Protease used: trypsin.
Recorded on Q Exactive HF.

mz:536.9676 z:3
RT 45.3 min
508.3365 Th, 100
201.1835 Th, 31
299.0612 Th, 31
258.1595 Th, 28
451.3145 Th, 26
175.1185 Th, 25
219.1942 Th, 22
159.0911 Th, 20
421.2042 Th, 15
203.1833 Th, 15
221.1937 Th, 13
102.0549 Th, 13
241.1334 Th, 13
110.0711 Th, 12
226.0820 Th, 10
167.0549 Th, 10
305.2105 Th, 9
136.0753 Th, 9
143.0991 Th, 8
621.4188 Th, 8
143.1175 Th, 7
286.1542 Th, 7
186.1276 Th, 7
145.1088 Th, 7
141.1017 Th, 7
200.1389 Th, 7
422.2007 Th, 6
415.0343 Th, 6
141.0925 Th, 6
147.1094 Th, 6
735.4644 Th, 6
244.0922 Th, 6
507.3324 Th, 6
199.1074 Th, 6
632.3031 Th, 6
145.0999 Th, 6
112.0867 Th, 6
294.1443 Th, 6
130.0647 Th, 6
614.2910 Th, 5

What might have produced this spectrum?
WVTSTGIENIGK[iTRAQ8plex] (confidence 99%)

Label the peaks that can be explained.
451.31 y1, 508.34 y2, 621.42 y3, 735.46 y4, 286.15 b2, 632.30 b6, 614.29 b6-H2O, 258.16 a2, 102.05 immonium E, 159.09 immonium W, 305.21 whole tag

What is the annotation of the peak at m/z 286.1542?
m/z 286.1542 corresponds to b2, i.e. the first 2 residues (WV), charge 1+.